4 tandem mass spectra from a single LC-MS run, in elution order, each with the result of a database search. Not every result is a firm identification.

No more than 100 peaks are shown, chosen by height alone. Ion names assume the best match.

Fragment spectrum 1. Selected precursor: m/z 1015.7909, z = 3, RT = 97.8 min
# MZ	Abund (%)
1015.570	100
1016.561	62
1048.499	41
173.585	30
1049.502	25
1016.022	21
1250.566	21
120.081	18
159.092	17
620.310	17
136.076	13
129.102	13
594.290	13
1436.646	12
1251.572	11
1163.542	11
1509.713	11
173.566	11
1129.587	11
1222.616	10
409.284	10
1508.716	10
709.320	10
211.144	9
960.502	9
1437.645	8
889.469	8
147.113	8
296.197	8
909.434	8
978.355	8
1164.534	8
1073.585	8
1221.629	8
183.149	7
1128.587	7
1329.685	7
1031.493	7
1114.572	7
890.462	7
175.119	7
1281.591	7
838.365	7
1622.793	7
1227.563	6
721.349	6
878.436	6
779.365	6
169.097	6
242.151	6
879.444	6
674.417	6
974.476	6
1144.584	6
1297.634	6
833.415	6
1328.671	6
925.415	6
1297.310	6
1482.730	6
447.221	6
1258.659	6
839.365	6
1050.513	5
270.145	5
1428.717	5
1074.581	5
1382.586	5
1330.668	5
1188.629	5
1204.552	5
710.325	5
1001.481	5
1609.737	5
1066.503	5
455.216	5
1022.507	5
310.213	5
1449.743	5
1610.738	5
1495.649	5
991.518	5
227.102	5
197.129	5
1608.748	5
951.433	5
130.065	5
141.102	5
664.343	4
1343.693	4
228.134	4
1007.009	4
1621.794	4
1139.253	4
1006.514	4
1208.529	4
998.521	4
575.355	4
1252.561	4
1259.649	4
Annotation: imm. F at 120.081 | y1-18 at 129.102 | imm. Y at 136.076 | y1 at 147.113 | imm. W at 159.092 | y4 at 447.221 | int DPLE at 455.216 | y5 at 594.290 | y6 at 709.320 | y6 iso1 at 710.325 | b7 at 833.415 | y7 at 838.365 | y7 iso1 at 839.365 | y8 at 951.433 | y9-17 at 1031.493 | y9 at 1048.499 | y9 iso1 at 1049.502 | y9 iso2 at 1050.513 | y10 at 1163.542 | y11 at 1250.566 | y11 iso1 at 1251.572 | b12 at 1382.586 | y12 at 1436.646 | y12 iso1 at 1437.645 | b13 at 1495.649 | b14 at 1608.748 | b14 iso1 at 1609.737 | b14 iso2 at 1610.738
Candidates, best first:
  FKEPPAYGPMC(mmts)DILWSDPLEDFGNEK as its M+1 isotope: fairly high, 90%

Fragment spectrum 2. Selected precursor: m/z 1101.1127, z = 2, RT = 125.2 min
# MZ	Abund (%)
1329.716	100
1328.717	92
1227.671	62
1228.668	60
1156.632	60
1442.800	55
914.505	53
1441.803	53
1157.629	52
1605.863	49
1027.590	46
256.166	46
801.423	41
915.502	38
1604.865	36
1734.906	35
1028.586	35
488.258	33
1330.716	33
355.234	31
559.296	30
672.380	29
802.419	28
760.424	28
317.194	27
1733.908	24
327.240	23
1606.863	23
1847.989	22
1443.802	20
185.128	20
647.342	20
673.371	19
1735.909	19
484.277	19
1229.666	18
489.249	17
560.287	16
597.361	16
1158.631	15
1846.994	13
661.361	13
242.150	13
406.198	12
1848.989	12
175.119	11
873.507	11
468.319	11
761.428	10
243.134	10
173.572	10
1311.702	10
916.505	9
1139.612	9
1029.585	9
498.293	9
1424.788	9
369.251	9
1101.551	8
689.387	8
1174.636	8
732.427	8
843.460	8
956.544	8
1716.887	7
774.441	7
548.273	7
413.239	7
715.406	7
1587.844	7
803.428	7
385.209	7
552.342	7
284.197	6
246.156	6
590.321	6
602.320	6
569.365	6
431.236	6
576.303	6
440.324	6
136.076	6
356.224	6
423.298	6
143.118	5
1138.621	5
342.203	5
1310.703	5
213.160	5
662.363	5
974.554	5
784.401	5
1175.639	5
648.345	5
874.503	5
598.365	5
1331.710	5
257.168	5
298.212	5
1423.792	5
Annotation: imm. Y at 136.076 | y1 at 175.119 | b2 at 185.128 | int VL at 213.160 | int AAV at 242.150 | int LE at 243.134 | y2 at 246.156 | b3 at 256.166 | b3 iso1 at 257.168 | int AVL at 284.197 | y3 at 317.194 | a4 at 327.240 | int VLE at 342.203 | b4 at 355.234 | int LEY at 406.198 | int AVLE at 413.239 | y4 at 431.236 | a5 at 440.324 | b5 at 468.319 | y5 at 488.258 | y6 at 559.296 | a6 at 569.365 | b6 at 597.361 | b6 iso1 at 598.365 | y7 at 672.380 | a7 at 732.427 | b7 at 760.424 | b7 iso1 at 761.428 | y8-17 at 784.401 | y8 at 801.423 | y8 iso1 at 802.419 | y8 iso2 at 803.428 | b8 at 873.507 | b8 iso1 at 874.503 | y9 at 914.505 | y9 iso1 at 915.502 | y9 iso2 at 916.505 | b9-18 at 956.544 | b9 at 974.554 | y10 at 1027.590 | y10 iso1 at 1028.586 | y10 iso2 at 1029.585 | y11-18 at 1138.621 | y11-17 at 1139.612 | y11 at 1156.632 | y11 iso1 at 1157.629 | y11 iso2 at 1158.631 | b11 at 1174.636 | b11 iso1 at 1175.639 | y12 at 1227.671 | y12 iso1 at 1228.668 | y12 iso2 at 1229.666 | y13-18 at 1310.703 | y13-17 at 1311.702 | y13 at 1328.717 | y13 iso1 at 1329.716 | y13 iso2 at 1330.716 | y13 iso3 at 1331.710 | y14-18 at 1423.792 | y14-17 at 1424.788 | y14 at 1441.803 | y14 iso1 at 1442.800 | y14 iso2 at 1443.802 | y15-17 at 1587.844 | y15 at 1604.865 | y15 iso1 at 1605.863 | y15 iso2 at 1606.863 | y16-17 at 1716.887 | y16 at 1733.908 | y16 iso1 at 1734.906 | y16 iso2 at 1735.909 | y17 at 1846.994 | y17 iso1 at 1847.989 | y17 iso2 at 1848.989
Candidates, best first:
  LAAVLEYLTAEILELAGNAAR: high, 99%

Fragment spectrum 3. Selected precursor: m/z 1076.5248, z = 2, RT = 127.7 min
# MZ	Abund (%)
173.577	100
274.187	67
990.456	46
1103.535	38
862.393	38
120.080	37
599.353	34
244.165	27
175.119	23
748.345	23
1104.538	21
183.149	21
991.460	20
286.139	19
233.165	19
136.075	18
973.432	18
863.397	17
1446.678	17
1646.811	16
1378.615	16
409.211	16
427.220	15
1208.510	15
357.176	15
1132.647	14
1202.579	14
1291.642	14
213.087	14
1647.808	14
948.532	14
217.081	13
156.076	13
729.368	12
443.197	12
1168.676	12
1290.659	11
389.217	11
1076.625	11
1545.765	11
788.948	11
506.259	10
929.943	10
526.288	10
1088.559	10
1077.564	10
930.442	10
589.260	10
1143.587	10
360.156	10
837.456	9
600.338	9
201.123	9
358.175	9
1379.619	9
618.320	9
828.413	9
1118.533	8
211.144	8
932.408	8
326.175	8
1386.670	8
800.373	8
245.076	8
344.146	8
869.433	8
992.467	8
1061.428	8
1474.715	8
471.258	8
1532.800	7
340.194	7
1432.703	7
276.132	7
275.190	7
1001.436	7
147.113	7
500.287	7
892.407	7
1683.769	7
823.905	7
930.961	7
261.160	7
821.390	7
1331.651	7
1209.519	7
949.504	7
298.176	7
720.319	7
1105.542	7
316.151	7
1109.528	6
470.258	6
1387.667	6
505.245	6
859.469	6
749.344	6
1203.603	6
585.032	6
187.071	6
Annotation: imm. F at 120.080 | y1 at 147.113 | b2 at 187.071 | y2 at 244.165 | b3 at 286.139 | b4 at 357.176 | b5 at 470.258 | y5 at 600.338
Candidates, best first:
  DAVALC(mmts)ELFNWLEQEVPK as its M+2 isotope: fairly high, 85%

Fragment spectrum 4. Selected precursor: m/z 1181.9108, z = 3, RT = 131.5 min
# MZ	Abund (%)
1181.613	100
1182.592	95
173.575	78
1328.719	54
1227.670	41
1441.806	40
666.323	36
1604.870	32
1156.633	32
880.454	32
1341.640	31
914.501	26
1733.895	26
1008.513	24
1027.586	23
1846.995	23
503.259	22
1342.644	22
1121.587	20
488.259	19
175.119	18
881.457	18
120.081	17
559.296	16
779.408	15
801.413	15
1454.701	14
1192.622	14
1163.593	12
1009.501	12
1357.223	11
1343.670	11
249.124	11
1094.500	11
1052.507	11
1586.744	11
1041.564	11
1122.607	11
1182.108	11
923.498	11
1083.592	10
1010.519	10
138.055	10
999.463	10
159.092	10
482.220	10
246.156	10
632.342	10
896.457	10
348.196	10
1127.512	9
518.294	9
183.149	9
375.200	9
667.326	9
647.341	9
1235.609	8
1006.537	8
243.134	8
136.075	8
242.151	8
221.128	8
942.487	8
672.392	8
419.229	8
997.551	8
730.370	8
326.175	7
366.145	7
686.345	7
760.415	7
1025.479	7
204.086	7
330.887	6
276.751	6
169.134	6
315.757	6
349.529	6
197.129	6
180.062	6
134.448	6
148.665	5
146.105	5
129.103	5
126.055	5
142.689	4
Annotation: imm. Y at 136.075 | imm. W at 159.092 | y1 at 175.119 | y2 at 246.156 | y3 at 375.200 | y5 at 503.259 | y6 at 666.323 | y6 iso1 at 667.326 | y7 at 779.408 | y8 at 880.454 | y8 iso1 at 881.457 | b9-17 at 999.463 | y9 at 1008.513 | y10 at 1121.587 | b10-18 at 1127.512 | y11 at 1192.622 | y12 at 1341.640 | y12 iso1 at 1342.644 | y13 at 1454.701
Candidates, best first:
  GMVWNTDLVETLELQNLMLC(mmts)ALQTIYGAEAR as its M+2 isotope: medium, 80%

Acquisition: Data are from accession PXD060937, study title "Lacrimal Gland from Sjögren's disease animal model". Taxon: Mus musculus. The enzyme used for digestion was trypsin. Spectra were recorded on Orbitrap Fusion ETD using HCD fragmentation.